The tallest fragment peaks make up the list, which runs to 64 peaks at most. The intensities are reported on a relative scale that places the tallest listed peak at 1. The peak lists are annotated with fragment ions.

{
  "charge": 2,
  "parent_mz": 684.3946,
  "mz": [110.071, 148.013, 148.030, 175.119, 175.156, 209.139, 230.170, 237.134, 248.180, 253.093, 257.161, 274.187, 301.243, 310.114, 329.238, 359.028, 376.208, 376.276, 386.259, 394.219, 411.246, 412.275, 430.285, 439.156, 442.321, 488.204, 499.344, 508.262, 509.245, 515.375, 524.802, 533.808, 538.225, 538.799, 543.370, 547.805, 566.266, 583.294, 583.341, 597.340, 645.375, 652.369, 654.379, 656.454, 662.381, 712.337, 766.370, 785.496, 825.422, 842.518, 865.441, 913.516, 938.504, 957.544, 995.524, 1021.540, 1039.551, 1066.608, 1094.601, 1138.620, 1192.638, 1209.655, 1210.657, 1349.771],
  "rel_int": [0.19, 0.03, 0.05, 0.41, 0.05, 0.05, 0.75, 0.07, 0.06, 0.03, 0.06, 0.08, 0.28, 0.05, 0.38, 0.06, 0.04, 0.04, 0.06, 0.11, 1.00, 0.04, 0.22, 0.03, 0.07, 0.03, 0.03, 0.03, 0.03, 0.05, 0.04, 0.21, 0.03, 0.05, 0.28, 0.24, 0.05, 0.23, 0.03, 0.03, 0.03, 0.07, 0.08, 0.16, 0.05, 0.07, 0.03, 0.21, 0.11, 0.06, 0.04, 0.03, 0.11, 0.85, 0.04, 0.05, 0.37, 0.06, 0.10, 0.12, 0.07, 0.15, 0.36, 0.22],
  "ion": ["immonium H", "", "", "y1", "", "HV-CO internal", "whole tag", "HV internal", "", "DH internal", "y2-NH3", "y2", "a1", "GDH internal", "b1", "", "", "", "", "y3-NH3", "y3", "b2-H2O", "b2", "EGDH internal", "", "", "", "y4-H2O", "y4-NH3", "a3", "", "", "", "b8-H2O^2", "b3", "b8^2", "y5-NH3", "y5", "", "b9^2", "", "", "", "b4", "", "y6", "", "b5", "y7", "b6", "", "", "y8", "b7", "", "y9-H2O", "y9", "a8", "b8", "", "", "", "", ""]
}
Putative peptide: (+229.16)-VTLLEGDHVR (99%)
PTMs: a TMT 6/10/11-plex tag on the N-terminus
Chemical formula: C57[13C]4H103N16[15N]O18
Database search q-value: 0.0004
Source protein: Cold shock domain-containing protein E1 (Csde1, Q91W50)
Location: 308-317
Protein's organism: Mus musculus
Neutral mass: 1366.775 Da
Residues the ladder does not order: none

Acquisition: Organism(s): Mus musculus. Conditions of this sample: strain: C57BL/6J; genotype: wild type. Digestion was done with trypsin. Note that the instrument was Orbitrap Fusion Lumos.